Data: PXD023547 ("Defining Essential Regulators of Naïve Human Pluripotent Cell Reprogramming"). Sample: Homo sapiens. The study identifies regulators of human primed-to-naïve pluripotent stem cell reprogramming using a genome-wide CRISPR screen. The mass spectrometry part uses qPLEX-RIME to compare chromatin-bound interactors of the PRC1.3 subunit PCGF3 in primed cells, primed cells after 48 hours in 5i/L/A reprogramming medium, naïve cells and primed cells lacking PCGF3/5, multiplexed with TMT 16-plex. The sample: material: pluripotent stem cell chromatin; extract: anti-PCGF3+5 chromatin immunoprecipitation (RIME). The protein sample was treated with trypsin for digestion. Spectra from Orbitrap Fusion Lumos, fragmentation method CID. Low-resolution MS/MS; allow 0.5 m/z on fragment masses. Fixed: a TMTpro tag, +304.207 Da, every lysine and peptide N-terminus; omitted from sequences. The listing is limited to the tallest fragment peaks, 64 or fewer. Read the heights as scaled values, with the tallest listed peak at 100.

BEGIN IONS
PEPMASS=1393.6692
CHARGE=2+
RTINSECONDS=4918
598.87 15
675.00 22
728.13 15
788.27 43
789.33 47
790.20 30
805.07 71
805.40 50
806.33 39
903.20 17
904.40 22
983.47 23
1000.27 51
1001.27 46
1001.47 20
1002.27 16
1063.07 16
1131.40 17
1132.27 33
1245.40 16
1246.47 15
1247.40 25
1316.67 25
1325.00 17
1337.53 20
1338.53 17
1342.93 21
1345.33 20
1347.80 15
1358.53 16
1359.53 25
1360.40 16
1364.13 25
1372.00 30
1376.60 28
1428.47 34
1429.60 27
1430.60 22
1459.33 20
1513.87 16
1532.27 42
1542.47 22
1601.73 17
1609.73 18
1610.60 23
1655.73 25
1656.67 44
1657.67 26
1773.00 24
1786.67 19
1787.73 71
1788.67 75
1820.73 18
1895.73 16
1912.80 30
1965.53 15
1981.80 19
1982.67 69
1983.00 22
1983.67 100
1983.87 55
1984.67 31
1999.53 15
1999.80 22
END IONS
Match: EQQN[+0.9840]AFYEILNMPN[+0.9840]LNEEQR, probability 40% / EQQN[+0.9840]AFYEILNMPNLN[+0.9840]EEQR, probability 10% / EQ[+0.9840]QNAFYEILNMPN[+0.9840]LNEEQR, probability 5% / EQQ[+0.9840]NAFYEILNMPN[+0.9840]LNEEQR, probability 5%
Same sequence; the site is what is uncertain.
Peak identities (best match):
y5	675.00
y6	788.27
b4	805.07
y7	903.20
y8	1000.27
y9	1131.40
y10	1245.40
y10 iso1	1246.47
y11	1358.53
b9	1428.47
b9 iso1	1429.60
b11	1655.73
b12	1786.67
y16	1981.80